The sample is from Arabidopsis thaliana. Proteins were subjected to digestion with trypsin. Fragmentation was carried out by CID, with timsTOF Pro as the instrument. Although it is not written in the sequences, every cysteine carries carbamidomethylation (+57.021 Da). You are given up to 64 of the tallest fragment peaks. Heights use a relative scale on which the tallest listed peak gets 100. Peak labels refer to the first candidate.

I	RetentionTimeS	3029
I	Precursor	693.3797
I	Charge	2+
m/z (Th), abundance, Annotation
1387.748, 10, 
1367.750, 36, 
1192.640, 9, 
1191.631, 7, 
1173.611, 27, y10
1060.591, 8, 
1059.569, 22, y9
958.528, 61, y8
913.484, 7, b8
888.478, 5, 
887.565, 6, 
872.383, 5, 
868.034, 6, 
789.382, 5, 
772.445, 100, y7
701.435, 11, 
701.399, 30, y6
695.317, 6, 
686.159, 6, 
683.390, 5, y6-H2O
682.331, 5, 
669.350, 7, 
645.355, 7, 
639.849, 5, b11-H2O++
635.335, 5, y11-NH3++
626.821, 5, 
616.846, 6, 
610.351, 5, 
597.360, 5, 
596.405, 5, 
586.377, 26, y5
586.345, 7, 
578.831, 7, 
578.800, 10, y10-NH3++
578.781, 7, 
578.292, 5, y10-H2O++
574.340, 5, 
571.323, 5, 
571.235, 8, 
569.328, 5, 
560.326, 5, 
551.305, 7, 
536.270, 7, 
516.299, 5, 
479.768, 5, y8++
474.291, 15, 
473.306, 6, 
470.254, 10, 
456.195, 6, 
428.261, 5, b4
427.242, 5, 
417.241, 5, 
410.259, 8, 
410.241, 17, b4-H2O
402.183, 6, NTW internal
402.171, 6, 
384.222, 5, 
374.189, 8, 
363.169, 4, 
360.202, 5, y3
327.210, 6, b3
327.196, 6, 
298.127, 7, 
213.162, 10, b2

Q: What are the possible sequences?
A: VINTWADIINRA, near certain, 99%

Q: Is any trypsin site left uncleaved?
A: The sequence shows 1: after R11.

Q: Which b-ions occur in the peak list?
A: b2, b3, b4 and b8.

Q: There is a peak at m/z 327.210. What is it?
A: m/z 327.210 corresponds to b3, i.e. the first 3 residues (VIN), charge 1+.